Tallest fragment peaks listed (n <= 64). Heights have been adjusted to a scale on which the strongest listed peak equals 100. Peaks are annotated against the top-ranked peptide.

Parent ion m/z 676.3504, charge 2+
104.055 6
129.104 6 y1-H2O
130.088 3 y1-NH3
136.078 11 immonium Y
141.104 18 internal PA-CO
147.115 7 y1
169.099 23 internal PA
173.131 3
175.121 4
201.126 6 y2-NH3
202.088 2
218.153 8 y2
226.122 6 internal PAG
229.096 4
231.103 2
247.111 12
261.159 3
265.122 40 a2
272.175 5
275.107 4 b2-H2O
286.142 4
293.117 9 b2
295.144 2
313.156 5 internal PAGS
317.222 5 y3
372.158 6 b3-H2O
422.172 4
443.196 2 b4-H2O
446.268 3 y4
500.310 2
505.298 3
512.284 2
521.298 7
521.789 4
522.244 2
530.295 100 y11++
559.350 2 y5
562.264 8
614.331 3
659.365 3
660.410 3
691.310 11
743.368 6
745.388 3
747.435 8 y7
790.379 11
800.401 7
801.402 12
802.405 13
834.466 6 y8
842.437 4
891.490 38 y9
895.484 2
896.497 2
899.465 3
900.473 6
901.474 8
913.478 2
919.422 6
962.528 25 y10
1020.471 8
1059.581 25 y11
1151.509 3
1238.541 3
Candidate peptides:
1. EYPAGSSTLEVAK: near certain
Chemical formula: C59H94N14O22; Calculated mass: 1350.6667 Da; Mass error: +14.4 ppm; Intensity explained: 65%; Backbone bonds with an ion: 10 of 12; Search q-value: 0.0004; Protein: Threonine--tRNA ligase (thrS, A0AAW9KAG6); Taxon: Carnobacterium maltaromaticum; Neutral mass: 1350.686 Da
Probably co-isolated: ISMTEVEGDNTR/2 at m/z 676.32, with y1 175.121, b5 562.264, y6 691.310, b7 790.379, y8 919.422, y9 1020.471, y10 1151.509, y11 1238.541

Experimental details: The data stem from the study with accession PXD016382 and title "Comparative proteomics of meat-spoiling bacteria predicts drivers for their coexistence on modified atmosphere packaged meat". The sample: material: bacterial cells; medium: meat simulation medium; time: exponential growth phase. Digestion: trypsin. Instrument = Q Exactive HF-X; fragmentation = HCD.